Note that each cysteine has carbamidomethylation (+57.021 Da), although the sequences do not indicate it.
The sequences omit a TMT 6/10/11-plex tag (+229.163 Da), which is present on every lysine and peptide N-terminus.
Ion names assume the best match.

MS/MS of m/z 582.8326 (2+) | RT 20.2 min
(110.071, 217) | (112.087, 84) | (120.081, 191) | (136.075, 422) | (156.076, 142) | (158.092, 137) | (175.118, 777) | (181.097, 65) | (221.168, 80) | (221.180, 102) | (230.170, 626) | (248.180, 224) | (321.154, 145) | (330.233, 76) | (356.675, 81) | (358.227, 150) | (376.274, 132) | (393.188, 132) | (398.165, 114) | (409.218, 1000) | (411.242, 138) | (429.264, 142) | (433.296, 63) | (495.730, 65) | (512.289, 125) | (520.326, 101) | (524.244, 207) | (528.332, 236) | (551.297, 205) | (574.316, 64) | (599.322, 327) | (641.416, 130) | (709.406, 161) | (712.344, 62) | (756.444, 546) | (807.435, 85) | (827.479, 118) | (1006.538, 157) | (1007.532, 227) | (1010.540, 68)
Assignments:
- 112.087: imm R-NH3
- 136.075: imm Y
- 158.092: y1-NH3
- 175.118: y1
- 230.170: intact tag
- 321.154: y2-NH3
- 330.233: a1
- 358.227: b1
- 409.218: y3
- 574.316: prec-NH3 2+
- 756.444: b5
- 807.435: y7
- 827.479: b6
Top candidate: QELVGAYR
Certainty: 0.80
Observed mass: 1163.651 Da

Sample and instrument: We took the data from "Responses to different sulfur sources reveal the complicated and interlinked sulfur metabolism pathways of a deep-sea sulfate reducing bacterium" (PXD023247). The origin of the sample is Oceanidesulfovibrio marinus. Cleavage enzyme: trypsin. These are HCD spectra acquired on Q Exactive Plus.